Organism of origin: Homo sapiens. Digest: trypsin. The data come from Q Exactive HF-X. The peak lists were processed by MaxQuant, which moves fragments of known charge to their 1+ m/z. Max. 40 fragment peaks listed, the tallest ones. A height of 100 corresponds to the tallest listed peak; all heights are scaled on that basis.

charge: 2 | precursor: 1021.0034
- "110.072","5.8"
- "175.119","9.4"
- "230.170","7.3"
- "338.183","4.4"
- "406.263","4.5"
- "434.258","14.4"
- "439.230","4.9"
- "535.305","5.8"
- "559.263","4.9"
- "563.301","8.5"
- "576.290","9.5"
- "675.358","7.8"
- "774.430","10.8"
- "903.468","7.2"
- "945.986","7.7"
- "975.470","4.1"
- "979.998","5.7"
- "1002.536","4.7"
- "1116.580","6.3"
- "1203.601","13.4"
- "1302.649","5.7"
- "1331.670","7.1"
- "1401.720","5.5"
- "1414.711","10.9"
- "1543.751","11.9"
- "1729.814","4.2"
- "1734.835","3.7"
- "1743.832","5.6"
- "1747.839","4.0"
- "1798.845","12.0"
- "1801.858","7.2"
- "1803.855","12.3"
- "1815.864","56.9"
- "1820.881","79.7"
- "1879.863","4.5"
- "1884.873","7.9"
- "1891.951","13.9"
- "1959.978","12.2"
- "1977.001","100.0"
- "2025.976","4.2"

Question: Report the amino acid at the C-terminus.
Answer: Arginine [R].

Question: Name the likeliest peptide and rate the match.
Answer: [TMTpro]-EEM[Oxidation]QSNVEVVHTYR 99%

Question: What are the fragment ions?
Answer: 110.072 (Imm-H), 175.119 (y1), 338.183 (y2), 406.263 (a1), 434.258 (b1), 439.230 (y3), 535.305 (a2), 559.263 (y4-NH3), 563.301 (b2), 576.290 (y4), 675.358 (y5), 774.430 (y6), 903.468 (y7), 975.470 (b6-CH4SO), 1002.536 (y8), 1116.580 (y9), 1302.649 (b9-CH4SO), 1331.670 (y11), 1401.720 (b10-CH4SO), 1414.711 (y12-CH4SO), 1543.751 (y13-CH4SO)